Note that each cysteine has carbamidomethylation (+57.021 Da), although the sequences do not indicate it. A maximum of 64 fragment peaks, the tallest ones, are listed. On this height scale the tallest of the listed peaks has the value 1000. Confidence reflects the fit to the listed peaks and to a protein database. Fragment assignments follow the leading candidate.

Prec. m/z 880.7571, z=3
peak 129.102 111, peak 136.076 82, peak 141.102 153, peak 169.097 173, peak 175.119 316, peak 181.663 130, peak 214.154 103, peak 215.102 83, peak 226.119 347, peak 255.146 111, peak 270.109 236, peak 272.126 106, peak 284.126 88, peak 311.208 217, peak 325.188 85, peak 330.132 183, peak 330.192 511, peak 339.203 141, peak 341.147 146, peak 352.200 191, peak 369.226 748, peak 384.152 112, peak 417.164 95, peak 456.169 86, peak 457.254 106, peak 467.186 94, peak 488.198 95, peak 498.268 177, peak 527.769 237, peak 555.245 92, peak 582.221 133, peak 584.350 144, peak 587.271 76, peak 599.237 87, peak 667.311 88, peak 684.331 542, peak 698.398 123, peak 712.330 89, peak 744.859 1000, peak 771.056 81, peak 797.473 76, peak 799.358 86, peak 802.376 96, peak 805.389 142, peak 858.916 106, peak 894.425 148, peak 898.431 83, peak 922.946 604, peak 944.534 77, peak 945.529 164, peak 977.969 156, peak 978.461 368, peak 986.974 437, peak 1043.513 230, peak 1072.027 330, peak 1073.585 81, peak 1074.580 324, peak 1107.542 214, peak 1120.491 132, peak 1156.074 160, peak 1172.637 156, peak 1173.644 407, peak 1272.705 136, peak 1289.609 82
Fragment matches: 175.12 y1; 369.23 y3; 498.27 y4; 684.33 y6; 799.36 y7; 898.43 y8; 527.77 y9 2+; 744.86 y13 2+; 802.38 y14 2+; 858.92 y15 2+; 894.43 y16 2+; 922.95 y17 2+; 986.97 y18 2+; 1043.51 y19 2+; 1072.03 y20 2+; 1107.54 y21 2+; 1156.07 y22 2+; 771.06 y22 3+; 215.10 b2; 330.13 b3; 555.25 b6; 255.15 y2-NH3; 352.20 y3-NH3; 667.31 y6-NH3; 977.97 y18-H2O 2+; 978.46 y18-NH3 2+; 141.10 PA-CO internal; 169.10 PA internal; 226.12 PAG internal; 272.13 DGV internal; 284.13 DPA internal; 339.20 PAGI internal; 341.15 DPAG internal; 136.08 immonium Y
Peptide matches:
- VDDPAGIQGALDGVYDRVDGEEPPR (0.99)
PTMs: none | Chemical formula: C112H174N32O42 | Monoisotopic mass: 2639.2463 Da | Precursor error: +1.2 ppm | Matched intensity: 65% | Backbone bonds with an ion: 18 of 24 | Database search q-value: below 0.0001 | Protein's organism: Mycobacterium tuberculosis | Observed mass: 2639.249 Da | Stretches of unproven order: V1-D2, G13-D16, G20-E21

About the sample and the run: Material from Mycobacterium tuberculosis H37Rv was analysed. Enzyme: trypsin. The data come from Orbitrap Eclipse.